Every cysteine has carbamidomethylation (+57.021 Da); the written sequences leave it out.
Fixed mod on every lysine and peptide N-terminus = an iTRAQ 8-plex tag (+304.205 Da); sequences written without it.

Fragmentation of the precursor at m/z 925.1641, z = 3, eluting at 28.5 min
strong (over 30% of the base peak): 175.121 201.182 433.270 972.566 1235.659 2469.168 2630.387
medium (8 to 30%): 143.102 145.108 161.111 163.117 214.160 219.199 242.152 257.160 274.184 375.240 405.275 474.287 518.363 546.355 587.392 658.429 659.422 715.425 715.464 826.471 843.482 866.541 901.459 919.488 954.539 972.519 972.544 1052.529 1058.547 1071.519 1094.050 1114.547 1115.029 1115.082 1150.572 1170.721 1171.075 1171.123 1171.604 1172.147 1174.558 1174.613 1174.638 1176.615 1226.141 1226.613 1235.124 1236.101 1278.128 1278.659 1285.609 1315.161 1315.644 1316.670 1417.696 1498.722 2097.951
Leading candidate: QILQNLRGENESDEQGAIVTVR (confidence 0.99)
PTMs: only the fixed ones; Molecular formula: C109[13C]7H197N36[15N]O41; Bonds covered: 12 of 21; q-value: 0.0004; Measured neutral mass: 2772.470 Da
Fragment ions: 175.121 [y_1]; 242.152 [int GAI]; 257.160 [y_2-17]; 274.184 [y_2]; 375.240 [y_3]; 405.275 [a_1]; 433.270 [b_1]; 518.363 [a_2]; 546.355 [b_2]; 587.392 [y_5]; 658.429 [y_6]; 826.471 [y_8-17]; 901.459 [b_13^2]; 919.488 [precursor-17^3]; 954.539 [y_9-18]; 972.544 [y_9]; 1058.547 [b_16^2]; 1094.050 [b_17^2]; 1114.547 [y_20^2]; 1150.572 [b_18^2]; 1170.721 [b_7]; 1171.123 [y_21^2]; 1174.613 [y_11]; 1417.696 [y_13]

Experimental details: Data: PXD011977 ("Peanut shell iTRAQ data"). Species of origin: Arachis hypogaea. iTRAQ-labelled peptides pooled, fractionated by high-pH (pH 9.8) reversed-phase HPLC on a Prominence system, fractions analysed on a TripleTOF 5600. Proteins were subjected to digestion with trypsin. Instrument = TripleTOF 5600.